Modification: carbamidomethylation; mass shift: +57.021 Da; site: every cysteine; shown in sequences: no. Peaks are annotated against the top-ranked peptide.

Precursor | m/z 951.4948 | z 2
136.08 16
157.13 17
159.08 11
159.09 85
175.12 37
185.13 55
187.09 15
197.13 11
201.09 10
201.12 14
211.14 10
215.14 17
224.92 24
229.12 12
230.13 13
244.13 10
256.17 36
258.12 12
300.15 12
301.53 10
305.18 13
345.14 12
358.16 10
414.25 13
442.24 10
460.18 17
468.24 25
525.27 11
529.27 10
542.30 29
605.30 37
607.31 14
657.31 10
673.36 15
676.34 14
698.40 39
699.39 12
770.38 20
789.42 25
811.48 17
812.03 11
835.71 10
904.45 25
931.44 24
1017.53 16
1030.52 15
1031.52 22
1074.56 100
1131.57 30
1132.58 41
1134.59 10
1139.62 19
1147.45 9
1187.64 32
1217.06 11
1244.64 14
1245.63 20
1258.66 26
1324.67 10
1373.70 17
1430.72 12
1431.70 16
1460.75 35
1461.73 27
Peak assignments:
* 305.18 = y3
* 468.24 = y4
* 605.30 = y5
* 676.34 = y6
* 789.42 = y7
* 904.45 = y8
* 1017.53 = y9
* 1074.56 = y10
* 1187.64 = y11
* 1258.66 = y12
* 1373.70 = y13
* 1460.75 = y14
* 185.13 = b2
* 256.17 = b3
* 442.24 = b4
* 529.27 = b5
* 157.13 = a2
* 414.25 = a4
* 159.08 = internal GT
* 201.12 = internal LD-CO
* 229.12 = internal LD
* 230.13 = internal AW-CO
* 258.12 = internal AW
* 300.15 = internal DAI
* 460.18 = internal AWSD
* 136.08 = immonium Y
* 159.09 = immonium W
Possible peptides:
1) IAAWSDAIGLDLAHYGTK	99%
Mods: none
Chemical formula: C87H132N22O26
Mass error: +3.5 ppm
Explained intensity: 53%
Bond coverage: 14 of 17
Organism: Streptomyces peucetius
Measured neutral mass: 1900.975 Da
Order taken from the database: I1-A2, G16-K18

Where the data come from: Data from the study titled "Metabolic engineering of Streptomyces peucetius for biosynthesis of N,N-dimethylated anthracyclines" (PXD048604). Sample from Streptomyces peucetius subsp. caesius. Protease used: trypsin. Mass spectrometer: Q Exactive HF. Fragmentation method: HCD.